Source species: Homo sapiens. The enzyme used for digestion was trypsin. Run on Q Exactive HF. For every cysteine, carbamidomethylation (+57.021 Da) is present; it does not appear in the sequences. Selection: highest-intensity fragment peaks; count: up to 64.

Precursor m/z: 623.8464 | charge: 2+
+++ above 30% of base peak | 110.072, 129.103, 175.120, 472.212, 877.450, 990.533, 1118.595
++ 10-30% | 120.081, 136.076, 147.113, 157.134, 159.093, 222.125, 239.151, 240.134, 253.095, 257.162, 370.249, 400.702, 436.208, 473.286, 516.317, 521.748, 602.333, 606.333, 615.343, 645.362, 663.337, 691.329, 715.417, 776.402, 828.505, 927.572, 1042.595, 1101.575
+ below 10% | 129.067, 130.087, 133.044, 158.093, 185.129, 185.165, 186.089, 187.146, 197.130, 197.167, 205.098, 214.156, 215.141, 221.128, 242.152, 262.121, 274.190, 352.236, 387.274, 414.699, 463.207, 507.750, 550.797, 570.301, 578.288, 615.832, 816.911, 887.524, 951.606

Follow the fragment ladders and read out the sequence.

The precursor ion (m/z 623.8464, charge 2+) has a neutral mass of 1245.678 Da.

In the y series, reading runs from the C-terminus and begins at water plus a proton (19.018):
y1 175.120: +156.102 = R
y2 274.190: +99.070 = V
y3 387.274: +113.084 = L/I
y4 516.317: +129.043 = E
y5 645.362: +129.045 = E
y6 776.402: +131.040 = M
y7 877.450: +101.048 = T
y8 990.533: +113.083 = L/I
y9 1118.595: +128.062 = Q
Step from the final y ion to the whole peptide (MH+): 128.09 = K

For the b series, read from the N-terminus and start from a proton (1.007):
b2 257.162: +256.155 = perhaps K + Q (order unknown)
b3 370.249: +113.087 = L/I
b5 602.333: +232.084 = perhaps M + T (order unknown)

Sequence matched: KQITMEELVR (theoretical mass 1245.675 Da). The masses do not tell L from I, so that choice is not read from the ladders.

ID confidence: confident
Ions assigned:
- 158.093: y1-NH3
- 175.120: y1
- 239.151: b2-H2O
- 240.134: b2-NH3
- 257.162: b2
- 274.190: y2
- 352.236: b3-H2O
- 370.249: b3
- 387.274: y3
- 516.317: y4
- 550.797: y9-H2O^2
- 602.333: b5
- 615.343: precursor-NH3^2
- 645.362: y5
- 776.402: y6
- 877.450: y7
- 990.533: y8
- 1101.575: y9-NH3
- 1118.595: y9